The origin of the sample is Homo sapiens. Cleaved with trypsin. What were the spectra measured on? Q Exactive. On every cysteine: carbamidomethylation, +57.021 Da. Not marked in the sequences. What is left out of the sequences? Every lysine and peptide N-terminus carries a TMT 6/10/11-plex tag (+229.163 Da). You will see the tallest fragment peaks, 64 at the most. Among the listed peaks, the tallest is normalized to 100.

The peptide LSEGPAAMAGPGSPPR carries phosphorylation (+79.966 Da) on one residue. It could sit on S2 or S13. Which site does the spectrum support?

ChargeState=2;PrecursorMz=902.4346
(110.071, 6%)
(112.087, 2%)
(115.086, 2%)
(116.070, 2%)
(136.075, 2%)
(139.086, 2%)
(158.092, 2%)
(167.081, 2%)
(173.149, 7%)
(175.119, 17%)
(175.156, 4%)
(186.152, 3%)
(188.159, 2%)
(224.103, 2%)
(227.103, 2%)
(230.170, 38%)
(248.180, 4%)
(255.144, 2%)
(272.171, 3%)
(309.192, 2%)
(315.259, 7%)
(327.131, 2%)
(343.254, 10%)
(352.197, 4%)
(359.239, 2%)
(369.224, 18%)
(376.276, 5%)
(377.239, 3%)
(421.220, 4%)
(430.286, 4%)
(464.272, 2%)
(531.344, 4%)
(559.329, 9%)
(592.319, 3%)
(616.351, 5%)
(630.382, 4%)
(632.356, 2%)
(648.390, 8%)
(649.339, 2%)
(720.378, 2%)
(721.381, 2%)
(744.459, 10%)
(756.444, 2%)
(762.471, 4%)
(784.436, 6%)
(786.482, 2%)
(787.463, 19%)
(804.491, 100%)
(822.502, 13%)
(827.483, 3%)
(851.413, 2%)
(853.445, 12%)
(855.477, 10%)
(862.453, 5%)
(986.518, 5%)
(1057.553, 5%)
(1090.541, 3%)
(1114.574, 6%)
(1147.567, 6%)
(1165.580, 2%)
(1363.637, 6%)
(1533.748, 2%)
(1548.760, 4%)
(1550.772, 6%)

S13 carries the modification: LSEGPAAMAGPGS[Phospho]PPR. The observation of b3 at 559.329, b6 at 784.436 and b7 at 855.477 is consistent with S13 and inconsistent with S2.

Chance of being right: 0.99
Marked peaks:
* 112.087 = imm R-NH3
* 158.092 = y1-NH3
* 175.119 = y1
* 230.170 = intact tag
* 255.144 = y2-NH3
* 272.171 = y2
* 315.259 = a1
* 343.254 = b1
* 352.197 = y3-NH3
* 369.224 = y3
* 430.286 = b2
* 559.329 = b3
* 592.319 = y6-H3PO4
* 616.351 = b4
* 649.339 = y7-H3PO4
* 720.378 = y8-H3PO4
* 756.444 = a6
* 784.436 = b6
* 827.483 = a7
* 851.413 = y9-H3PO4
* 853.445 = precursor-H3PO4++
* 855.477 = b7
* 986.518 = b8
* 1057.553 = b9
* 1090.541 = y12-H3PO4
* 1114.574 = b10
* 1147.567 = y13-H3PO4
* 1363.637 = y15-H3PO4